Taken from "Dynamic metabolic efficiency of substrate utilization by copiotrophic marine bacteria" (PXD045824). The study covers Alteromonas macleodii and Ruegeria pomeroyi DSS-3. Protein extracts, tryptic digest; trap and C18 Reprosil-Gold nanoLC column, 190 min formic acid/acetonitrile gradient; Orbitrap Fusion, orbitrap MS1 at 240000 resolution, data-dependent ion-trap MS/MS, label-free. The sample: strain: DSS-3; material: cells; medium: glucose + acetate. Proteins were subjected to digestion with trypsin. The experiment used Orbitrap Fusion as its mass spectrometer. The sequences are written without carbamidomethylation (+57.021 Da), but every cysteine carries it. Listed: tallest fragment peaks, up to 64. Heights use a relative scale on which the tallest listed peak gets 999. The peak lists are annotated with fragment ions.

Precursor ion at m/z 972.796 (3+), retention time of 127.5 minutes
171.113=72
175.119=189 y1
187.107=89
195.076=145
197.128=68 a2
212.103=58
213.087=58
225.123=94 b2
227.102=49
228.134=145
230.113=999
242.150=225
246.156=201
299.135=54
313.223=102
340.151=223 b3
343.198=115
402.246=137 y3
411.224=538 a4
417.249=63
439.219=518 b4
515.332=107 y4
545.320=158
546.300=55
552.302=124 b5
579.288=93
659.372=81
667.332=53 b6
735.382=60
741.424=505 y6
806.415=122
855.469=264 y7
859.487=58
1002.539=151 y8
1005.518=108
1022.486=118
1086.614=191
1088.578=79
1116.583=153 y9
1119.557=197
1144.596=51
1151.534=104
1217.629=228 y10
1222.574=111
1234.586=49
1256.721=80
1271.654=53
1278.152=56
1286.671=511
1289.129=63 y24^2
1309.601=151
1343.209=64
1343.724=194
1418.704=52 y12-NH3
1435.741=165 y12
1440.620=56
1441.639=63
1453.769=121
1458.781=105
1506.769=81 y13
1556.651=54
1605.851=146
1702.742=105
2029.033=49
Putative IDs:
  (pyro)-QIDVLDANGGSNDQAFATNFNPEINLR [0.99]
Chemical formula: C125H190N36O45
Bond coverage: 15 of 26
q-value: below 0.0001
Taxon: Ruegeria pomeroyi
Neutral mass: 2915.366 Da
Stretches of unproven order: Q1-I2, A7-Q14, F16-A17, P22-E23, N25-L26
Probably co-isolated: LQFDMSAETDAGVAFDAR [z=2] - b2 242.15, y2 246.16, y5 579.29, y7 735.38, y8 806.42, y10 1022.49, y11 1151.53, y12 1222.57, y13 1309.60, y16 1702.74